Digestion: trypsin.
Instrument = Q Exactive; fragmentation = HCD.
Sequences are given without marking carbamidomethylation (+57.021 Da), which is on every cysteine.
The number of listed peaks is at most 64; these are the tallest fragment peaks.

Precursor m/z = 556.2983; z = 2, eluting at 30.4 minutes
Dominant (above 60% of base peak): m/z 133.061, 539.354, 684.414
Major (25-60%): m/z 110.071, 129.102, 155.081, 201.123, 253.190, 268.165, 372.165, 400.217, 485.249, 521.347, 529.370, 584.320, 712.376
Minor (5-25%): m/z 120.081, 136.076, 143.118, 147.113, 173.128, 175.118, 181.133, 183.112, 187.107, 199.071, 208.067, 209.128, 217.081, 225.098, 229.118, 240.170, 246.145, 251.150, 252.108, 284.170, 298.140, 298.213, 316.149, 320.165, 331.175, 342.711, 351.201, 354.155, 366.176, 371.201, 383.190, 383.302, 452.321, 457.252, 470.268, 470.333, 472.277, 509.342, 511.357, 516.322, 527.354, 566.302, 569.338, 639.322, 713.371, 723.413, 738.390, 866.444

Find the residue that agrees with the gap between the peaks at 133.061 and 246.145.
That is a gap of 113.084, so it matches leucine or isoleucine (L/I) (residue mass 113.084).

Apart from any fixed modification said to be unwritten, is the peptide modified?
Modifications to report: none.

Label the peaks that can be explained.
mz,ion
110.071,imm(H)
120.081,imm(F)
133.061,y1
229.118,y2-NH3
246.145,y2
268.165,int PGL
354.155,b3-H2O
372.165,b3
383.190,y4-NH3
400.217,y4
457.252,a4
485.249,b4
566.302,b5-H2O
584.320,b5
712.376,b6
866.444,b8

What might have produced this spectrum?
FSHLVQPGLN [secure, 99%]